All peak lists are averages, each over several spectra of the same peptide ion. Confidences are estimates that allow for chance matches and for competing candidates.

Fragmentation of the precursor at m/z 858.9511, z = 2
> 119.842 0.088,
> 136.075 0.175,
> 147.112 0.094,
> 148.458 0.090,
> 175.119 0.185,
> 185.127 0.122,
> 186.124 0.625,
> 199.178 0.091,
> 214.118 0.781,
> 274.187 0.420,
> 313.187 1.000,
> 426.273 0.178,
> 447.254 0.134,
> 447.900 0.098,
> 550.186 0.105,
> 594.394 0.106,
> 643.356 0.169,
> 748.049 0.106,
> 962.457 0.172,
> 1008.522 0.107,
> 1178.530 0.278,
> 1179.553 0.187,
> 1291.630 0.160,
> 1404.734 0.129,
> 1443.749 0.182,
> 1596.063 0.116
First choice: NVVILDTGC(+57.02)ANLNSVK
Est. probability: 90%
Monoisotopic mass: 1715.8876 Da; From protein: Imidazole glycerol phosphate synthase subunit HisH (hisH, P60595); Organism: Escherichia coli; Order not fixed by the main ion series: N1-V2, D6-T7, G8-L12, N13-V15
Identified fragments:
147.112 → y1+
447.254 → y4+
962.457 → y9+
1178.530 → y11+
1291.630 → y12+
1404.734 → y13+
214.118 → b2+
313.187 → b3+
426.273 → b4+
186.124 → a2+

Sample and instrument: Source organism: Escherichia coli. Precursors were fragmented using HCD.